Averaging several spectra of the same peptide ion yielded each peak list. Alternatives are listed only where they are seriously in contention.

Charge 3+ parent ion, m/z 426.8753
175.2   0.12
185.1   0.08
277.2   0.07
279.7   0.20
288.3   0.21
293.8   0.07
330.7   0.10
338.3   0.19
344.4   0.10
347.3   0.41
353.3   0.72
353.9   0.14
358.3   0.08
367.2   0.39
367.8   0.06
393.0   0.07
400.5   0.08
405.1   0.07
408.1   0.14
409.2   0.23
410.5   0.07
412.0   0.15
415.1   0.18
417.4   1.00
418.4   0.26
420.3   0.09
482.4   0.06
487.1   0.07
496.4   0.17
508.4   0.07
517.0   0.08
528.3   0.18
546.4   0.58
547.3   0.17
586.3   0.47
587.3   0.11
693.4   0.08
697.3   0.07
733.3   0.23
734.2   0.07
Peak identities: 175.2 y1 | 288.3 y2 | 293.8 b5 2+ | 338.3 y5-H2O 2+ | 347.3 y5 2+ | 358.3 b6-H2O 2+ | 367.2 b6 2+ | 417.4 y3 | 418.4 y3 13C | 496.4 b8 2+ | 528.3 y4-H2O | 546.4 y4 | 547.3 y4 13C | 586.3 b5 | 587.3 b5 13C | 693.4 y5 | 733.3 b6 | 734.2 b6 13C
Leading candidate: DGHLYFEELR
Certainty: 99%
Protein: DNA mismatch repair protein msh6 (msh6, O74502)
Residues: 984-993
Order taken from the database: D1-Y5

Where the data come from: The material is from Schizosaccharomyces pombe. Ion dissociation was performed by CID. Fragment m/z values are accurate only to about 0.5.